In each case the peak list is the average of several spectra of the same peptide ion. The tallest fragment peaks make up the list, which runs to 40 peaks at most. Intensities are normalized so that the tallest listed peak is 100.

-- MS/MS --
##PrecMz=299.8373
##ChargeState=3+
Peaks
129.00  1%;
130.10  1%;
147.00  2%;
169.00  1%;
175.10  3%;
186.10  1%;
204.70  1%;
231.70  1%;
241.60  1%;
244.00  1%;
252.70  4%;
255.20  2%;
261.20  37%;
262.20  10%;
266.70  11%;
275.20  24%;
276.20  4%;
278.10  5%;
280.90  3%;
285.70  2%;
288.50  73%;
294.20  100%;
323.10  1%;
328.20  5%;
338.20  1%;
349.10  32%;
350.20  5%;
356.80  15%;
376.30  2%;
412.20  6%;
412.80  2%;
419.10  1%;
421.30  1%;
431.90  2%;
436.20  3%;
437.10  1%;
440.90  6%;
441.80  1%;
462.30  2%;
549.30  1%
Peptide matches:
  GQHLLAMK, very strong
Chemical formula: C39H68N12O10S
Taxon: Escherichia coli
Residues whose order the peaks leave open: G1-Q2
Fragment assignments: 288.50 [y5++], 349.10 [y3+], 275.20 [b5++], 356.80 [y6++], 350.20 [y3+ isotope], 278.10 [y2+], 175.10 [y3++], 436.20 [b4+], 462.30 [y4+], 147.00 [y1+], 376.30 [b7++]

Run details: The sample is from Escherichia coli. The spectra were recorded with CID fragmentation. Low-resolution MS/MS; allow 0.5 m/z on fragment masses.